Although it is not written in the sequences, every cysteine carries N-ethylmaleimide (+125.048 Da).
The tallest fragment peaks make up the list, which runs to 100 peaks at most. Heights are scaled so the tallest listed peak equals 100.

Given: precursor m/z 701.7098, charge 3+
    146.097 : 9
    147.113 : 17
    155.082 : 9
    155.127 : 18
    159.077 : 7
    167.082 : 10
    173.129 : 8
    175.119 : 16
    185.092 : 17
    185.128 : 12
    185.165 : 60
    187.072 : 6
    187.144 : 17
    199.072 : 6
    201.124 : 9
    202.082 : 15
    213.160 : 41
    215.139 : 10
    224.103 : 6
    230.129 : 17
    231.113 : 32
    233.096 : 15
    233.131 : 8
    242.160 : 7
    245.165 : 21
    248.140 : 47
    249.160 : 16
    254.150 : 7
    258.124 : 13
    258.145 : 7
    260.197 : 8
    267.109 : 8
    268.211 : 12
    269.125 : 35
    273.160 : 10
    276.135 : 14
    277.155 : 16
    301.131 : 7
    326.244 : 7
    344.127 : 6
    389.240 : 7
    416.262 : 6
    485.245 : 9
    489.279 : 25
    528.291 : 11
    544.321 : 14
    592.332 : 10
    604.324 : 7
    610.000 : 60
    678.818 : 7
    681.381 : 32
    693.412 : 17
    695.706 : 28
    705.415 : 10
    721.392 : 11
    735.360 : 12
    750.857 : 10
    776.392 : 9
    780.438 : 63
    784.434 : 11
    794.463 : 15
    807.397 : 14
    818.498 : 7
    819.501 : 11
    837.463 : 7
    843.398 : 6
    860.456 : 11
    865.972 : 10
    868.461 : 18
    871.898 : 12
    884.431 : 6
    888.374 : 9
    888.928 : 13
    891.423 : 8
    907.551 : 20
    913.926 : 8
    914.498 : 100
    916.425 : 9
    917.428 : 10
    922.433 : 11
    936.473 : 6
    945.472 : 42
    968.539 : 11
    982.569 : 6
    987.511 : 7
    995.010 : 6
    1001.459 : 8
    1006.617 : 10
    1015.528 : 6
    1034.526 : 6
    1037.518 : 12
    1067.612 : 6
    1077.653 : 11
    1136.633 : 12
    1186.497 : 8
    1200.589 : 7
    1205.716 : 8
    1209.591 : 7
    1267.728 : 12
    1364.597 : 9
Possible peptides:
* QFPGNPEQQAVLIHQLQR: 0.99
Chemical formula: C93H147N29O27 | Calculated monoisotopic mass: 2102.1021 Da | Mass error: +2.6 ppm | Matched intensity: 35% | Protein's organism: Drosophila melanogaster | Residues whose order the peaks leave open: Q1-F2, P6-Q8, L16-Q17
Fragment matches:
175.119 y1
416.262 y3
544.321 y4
681.381 y5
794.463 y6
907.551 y7
1006.617 y8
1077.653 y9
1205.716 y10
780.438 y13^2
837.463 y14^2
865.972 y15^2
914.498 y16^2
610.000 y16^3
276.135 b2
258.124 b2-18
248.140 a2
695.706 precursor-18^3
269.125 internal PGN
326.244 internal VLI

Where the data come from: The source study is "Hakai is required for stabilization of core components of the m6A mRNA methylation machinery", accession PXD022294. The sample analysed here came from Drosophila melanogaster. Sample conditions: strain: S2R+; material: cells; silac mix: Hakai knockdown (heavy) vs lacZ control knockdown (light), forward. Enzymatic digestion was performed using trypsin. MS2 spectra: HCD, acquired on Q Exactive Plus.